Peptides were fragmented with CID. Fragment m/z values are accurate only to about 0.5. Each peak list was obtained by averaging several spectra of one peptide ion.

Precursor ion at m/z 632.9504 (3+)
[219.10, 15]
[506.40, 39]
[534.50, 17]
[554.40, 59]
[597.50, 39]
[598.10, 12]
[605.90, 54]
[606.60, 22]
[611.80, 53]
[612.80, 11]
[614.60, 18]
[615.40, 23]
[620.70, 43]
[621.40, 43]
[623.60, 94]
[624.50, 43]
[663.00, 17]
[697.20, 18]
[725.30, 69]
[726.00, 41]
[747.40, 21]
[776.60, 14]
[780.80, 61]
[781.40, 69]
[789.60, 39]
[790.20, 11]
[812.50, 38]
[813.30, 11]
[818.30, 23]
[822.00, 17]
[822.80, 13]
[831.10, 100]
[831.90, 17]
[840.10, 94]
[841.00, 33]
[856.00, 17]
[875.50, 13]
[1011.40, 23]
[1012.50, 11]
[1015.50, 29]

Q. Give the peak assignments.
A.
y10^2 623.60
y14^2 840.10
y12^2 725.30
b14^2 780.80
y13^2 789.60
y8^2 506.40
y8 1011.40
y11^2 697.20
b2 219.10
y15^2 875.50
y8+i 1012.50

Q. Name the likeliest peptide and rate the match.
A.
- M(ox)ATQGFPHPSEC(cam)SLYR (99%)